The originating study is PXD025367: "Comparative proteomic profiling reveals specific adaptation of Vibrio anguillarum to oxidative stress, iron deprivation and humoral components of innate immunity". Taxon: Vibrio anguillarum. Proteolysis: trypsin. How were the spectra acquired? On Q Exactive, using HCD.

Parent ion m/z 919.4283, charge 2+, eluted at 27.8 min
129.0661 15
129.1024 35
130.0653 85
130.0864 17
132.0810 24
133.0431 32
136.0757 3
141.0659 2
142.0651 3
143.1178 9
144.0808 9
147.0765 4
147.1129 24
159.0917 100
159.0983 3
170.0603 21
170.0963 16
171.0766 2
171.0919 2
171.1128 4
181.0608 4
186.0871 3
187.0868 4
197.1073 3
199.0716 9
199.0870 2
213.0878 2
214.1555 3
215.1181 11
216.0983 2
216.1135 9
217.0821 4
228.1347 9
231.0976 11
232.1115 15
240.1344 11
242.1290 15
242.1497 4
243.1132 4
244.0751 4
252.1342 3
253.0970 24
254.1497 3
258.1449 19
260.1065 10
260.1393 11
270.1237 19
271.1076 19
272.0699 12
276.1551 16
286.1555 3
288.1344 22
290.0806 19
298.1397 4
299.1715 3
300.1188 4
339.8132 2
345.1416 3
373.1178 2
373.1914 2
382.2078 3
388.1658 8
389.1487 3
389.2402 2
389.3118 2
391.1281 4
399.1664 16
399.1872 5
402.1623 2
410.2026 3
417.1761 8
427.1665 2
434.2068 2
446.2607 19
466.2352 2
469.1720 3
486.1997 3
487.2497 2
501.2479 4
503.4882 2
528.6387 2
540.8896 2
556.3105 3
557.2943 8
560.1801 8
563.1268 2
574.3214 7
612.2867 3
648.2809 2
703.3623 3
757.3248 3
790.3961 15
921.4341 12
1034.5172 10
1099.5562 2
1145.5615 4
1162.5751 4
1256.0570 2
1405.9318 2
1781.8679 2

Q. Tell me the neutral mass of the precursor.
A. Take the m/z, subtract 1.00728, multiply what remains by 2, and you get 1836.842 Da.

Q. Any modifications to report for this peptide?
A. Yes, the peptide carries carbamidomethylation on C4.

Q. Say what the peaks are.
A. 147.1129 y1 | 276.1551 y2 | 389.2402 y3 | 446.2607 y4 | 574.3214 y5 | 703.3623 y6 | 790.3961 y7 | 921.4341 y8 | 1034.5172 y9 | 1162.5751 y10 | 288.1344 b2 | 417.1761 b3 | 129.1024 y1-H2O | 130.0864 y1-NH3 | 258.1449 y2-H2O | 556.3105 y5-H2O | 557.2943 y5-NH3 | 270.1237 b2-H2O | 399.1664 b3-H2O | 260.1393 a2 | 299.1715 QGI internal | 345.1416 SEQ internal | 373.1178 TEC(+57.02)-H2O internal | 373.1914 QLM internal | 388.1658 C(+57.02)VQ internal | 389.1487 EC(+57.02)V internal | 391.1281 TEC(+57.02) internal | 402.1623 SEQG internal | 501.2479 C(+57.02)VQL internal | 133.0431 imm(C(cam)) | 159.0917 imm(W)

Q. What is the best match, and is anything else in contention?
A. WTEC(+57.02)VQLMSEQGIEK (99%)